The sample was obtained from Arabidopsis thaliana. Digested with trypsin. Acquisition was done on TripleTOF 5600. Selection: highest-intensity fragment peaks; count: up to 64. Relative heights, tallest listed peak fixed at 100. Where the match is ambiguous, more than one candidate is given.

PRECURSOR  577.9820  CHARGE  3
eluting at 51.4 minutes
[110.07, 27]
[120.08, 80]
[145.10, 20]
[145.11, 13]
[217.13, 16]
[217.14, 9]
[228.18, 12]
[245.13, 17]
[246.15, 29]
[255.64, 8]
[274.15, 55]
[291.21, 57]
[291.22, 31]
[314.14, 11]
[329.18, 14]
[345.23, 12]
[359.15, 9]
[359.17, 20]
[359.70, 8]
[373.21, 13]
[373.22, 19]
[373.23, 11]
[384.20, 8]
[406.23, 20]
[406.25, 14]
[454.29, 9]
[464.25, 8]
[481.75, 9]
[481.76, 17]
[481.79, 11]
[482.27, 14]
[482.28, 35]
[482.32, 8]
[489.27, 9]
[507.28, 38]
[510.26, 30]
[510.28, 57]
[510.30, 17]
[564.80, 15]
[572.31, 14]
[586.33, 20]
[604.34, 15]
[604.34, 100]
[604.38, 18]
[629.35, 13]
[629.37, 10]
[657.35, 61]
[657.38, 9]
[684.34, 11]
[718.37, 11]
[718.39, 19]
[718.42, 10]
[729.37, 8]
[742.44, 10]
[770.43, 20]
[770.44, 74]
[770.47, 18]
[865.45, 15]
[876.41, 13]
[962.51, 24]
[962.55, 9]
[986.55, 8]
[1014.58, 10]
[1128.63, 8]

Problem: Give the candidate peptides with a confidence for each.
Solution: [iTRAQ4plex]-EVHFLPFNPTDK[iTRAQ4plex]
Assignment confidence: 99%
Other possibilities: none close

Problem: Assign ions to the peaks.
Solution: y1+ (291.22); y3+ (507.28); y4+ (604.34); y5+ (718.39); y5++ (359.70); y6+ (865.45); y7+ (962.51); y7++ (481.76); b2+ (373.22); b3+ (510.28); b4+ (657.35); b4++ (329.18); b5+ (770.43); b8++ (564.80); y3-H2O+ (489.27); y4-H2O+ (586.33); a2+ (345.23); a3+ (482.28); a5+ (742.44); p-NH3+++ (572.31); internal PFN (359.17); internal VHF (384.20); tag ion (145.11)

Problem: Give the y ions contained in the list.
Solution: y1, y3, y4, y5, y6 and y7.

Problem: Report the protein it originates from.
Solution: ATPase 4, plasma membrane-type (AHA4, Q9SU58), residues 402 to 413 (not unique: other genes encoding it, 1).